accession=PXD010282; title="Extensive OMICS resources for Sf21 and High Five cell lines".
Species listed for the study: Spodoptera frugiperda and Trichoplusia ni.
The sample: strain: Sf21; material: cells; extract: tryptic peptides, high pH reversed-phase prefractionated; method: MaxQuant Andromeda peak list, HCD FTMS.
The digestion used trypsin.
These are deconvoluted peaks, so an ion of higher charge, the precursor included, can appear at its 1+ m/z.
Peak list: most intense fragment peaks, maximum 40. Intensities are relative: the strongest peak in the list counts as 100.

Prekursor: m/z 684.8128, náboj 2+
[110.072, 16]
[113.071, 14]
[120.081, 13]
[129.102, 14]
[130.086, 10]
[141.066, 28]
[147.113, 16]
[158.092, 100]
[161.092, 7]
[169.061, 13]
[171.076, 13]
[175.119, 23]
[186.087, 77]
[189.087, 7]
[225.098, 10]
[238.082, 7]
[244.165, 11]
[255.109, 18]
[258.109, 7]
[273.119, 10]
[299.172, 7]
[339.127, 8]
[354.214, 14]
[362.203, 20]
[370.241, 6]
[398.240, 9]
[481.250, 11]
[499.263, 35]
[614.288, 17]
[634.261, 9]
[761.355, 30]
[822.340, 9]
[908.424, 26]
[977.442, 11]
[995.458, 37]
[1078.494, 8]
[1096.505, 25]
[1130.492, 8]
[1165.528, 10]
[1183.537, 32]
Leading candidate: NASTSFFDHSQK [0.99]
Formula: C59H85N17O21
Theoretical neutral mass: 1367.6106 Da
Precursor error: +0.3 ppm
Intensity explained: 79%
Precursor neutral mass: 1367.611 Da
Stretches of unproven order: N1-A2, S10-Q11
Identified fragments: a2 158.092 | b2 186.087 | y8 995.458 | y4 499.263 | y10 1183.537 | y6 761.355 | y7 908.424 | y9 1096.505 | y3 362.203 | b3-H2O 255.109 | y5 614.288 | Imm-H 110.072 | y1 147.113 | y1-H2O 129.102 | b2-NH3 169.061 | int ST-H2O 171.076 | Imm-F 120.081 | y8-H2O 977.442 | y4-H2O 481.250 | y10-H2O 1165.528 | int HS 225.098 | y1-NH3 130.086 | b3 273.119 | y9-H2O 1078.494 | int ST-CO 161.092 | int ST 189.087